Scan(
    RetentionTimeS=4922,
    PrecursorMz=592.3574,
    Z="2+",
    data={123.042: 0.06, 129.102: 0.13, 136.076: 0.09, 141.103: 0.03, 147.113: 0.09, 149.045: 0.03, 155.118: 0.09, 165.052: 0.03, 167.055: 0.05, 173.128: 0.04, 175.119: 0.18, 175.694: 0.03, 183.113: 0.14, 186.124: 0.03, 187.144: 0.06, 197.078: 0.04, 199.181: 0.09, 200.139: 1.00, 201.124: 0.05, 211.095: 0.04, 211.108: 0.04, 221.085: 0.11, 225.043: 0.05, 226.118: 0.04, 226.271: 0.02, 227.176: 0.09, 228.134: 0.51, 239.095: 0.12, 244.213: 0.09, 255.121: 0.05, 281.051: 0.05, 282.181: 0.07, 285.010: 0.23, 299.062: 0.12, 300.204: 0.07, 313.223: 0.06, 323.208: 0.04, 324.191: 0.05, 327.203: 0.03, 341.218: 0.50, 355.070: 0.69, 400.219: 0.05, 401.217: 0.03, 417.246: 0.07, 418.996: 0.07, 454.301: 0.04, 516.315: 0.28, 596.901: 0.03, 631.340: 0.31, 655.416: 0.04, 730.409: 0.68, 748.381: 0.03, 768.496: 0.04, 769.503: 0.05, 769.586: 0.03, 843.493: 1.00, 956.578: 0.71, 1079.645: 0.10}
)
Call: NLLLVDVLER 99%
Modifications: none | Molecular formula: C53H94N14O16 | Calculated monoisotopic mass: 1182.6972 Da | Error: +2.6 ppm | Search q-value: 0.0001 | Precursor neutral mass: 1182.700 Da
Ions assigned:
y1 175.12
int LL-CO 199.18
a2 200.14
b2-NH3 211.11
int LL 227.18
b2 228.13
a3 313.22
b3-H2O 323.21
b3-NH3 324.19
b3 341.22
y3-NH3 400.22
y3 417.25
b4 454.30
y4 516.32
y5 631.34
y6 730.41
y7 843.49
y8 956.58

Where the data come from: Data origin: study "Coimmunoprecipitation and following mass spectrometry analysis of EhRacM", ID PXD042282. Sample species: Entamoeba histolytica HM-1:IMSS. Cleaved with trypsin. MS used: Orbitrap Fusion Lumos.